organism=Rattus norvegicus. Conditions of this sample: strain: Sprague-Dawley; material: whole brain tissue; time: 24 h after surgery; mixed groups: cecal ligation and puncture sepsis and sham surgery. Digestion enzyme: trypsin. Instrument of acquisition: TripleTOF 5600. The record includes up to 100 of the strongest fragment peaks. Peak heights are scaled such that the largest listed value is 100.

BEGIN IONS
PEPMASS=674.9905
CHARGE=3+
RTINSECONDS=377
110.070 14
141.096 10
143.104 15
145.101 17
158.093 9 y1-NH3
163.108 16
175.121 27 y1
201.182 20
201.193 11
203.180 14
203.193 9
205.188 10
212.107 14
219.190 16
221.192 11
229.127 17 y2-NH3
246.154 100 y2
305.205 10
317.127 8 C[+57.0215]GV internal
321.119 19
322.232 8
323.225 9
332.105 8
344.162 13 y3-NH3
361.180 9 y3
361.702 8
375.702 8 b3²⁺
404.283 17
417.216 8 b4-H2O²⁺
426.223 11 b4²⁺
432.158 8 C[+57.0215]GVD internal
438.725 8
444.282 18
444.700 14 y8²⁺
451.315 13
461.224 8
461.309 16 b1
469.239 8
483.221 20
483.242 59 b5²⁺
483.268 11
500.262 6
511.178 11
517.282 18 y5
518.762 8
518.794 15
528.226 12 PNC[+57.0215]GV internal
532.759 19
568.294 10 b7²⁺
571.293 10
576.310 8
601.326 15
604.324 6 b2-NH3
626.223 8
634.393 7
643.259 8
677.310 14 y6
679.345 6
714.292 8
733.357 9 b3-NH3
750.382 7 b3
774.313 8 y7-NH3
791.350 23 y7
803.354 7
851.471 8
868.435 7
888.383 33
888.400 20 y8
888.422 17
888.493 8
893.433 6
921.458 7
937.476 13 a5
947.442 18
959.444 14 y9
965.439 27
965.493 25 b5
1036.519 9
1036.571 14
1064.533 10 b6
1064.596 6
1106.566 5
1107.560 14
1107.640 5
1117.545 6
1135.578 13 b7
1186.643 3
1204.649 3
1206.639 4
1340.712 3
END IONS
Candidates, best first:
  [+304.2054]-RC[+57.0215]ETNVAPNC[+57.0215]GVDAR (0.99)
PTMs: an iTRAQ 8-plex tag on the N-terminus, carbamidomethylation on C2 and carbamidomethylation on C10
Molecular formula: C73[13C]7H135N28[15N]O28S2
Calculated mass: 2021.9678 Da
Error: -9.0 ppm
Protein: Protein kinase C epsilon type (Prkce, P09216)
Species: Rattus norvegicus
Observed mass: 2021.950 Da